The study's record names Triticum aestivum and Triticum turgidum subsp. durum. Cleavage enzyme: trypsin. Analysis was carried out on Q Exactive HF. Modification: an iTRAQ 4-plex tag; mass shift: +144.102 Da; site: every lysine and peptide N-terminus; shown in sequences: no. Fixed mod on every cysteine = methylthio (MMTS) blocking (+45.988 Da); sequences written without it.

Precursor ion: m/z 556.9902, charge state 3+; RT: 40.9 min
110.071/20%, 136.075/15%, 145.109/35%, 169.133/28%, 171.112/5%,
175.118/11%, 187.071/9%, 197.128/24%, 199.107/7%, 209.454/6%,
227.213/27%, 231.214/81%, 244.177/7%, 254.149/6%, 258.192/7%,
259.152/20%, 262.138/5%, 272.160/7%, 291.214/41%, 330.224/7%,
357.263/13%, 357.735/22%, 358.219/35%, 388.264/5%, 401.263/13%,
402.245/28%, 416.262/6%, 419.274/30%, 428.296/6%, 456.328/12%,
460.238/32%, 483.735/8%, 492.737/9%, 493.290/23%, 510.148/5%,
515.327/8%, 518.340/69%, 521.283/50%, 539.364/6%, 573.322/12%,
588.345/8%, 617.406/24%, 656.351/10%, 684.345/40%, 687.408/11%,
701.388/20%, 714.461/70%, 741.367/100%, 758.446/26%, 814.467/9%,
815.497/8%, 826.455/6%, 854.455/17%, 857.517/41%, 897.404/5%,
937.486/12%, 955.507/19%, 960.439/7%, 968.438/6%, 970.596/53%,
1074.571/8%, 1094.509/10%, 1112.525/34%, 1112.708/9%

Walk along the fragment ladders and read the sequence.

Precursor record: m/z 556.9902 | charge 3+ | neutral mass 1667.949 Da.

y ions: C-terminus first, starting mass water plus a proton (19.018):
y1 291.214: +272.196 = K(+144.10)
y2 419.274: +128.060 = Q
y3 518.340: +99.066 = V
y4 617.406: +99.066 = V
y5 714.461: +97.055 = P
Beyond the last y ion, up to the whole peptide (MH+): 954.50 = a gap, left open

b series read N-terminus first; origin at a proton (1.007):
b1 259.152: +258.145 = N with the terminal +144.10
b2 358.219: +99.067 = V
b3 521.283: +163.064 = Y
b4 684.345: +163.062 = Y
b5 741.367: +57.022 = G
b6 854.455: +113.088 = L/I
b7 955.507: +101.052 = T

Spectrum assigned to NVYYGITPVVQK (calc. 1667.949 Da). Note that the steps do not separate L from I.

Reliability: 99%
Annotated peaks:
- 136.075: Imm-Y
- 145.109: whole tag
- 169.133: internal PV-28
- 171.112: internal GI
- 197.128: internal PV
- 199.107: internal TP
- 254.149: internal GIT-18
- 259.152: b1
- 272.160: internal GIT
- 291.214: y1
- 330.224: a2
- 357.735: y5^2
- 358.219: b2
- 401.263: y2-18
- 402.245: y2-17
- 419.274: y2
- 493.290: a3
- 518.340: y3
- 521.283: b3
- 617.406: y4
- 656.351: a4
- 684.345: b4
- 714.461: y5
- 741.367: b5
- 826.455: a6
- 854.455: b6
- 937.486: b7-18
- 955.507: b7
Probable second peptide in the scan: LVAVSQVVR [z=2] - y1 175.118, b2 357.263, b3 428.296, y5 588.345, y6 687.408, y7 758.446, y8 857.517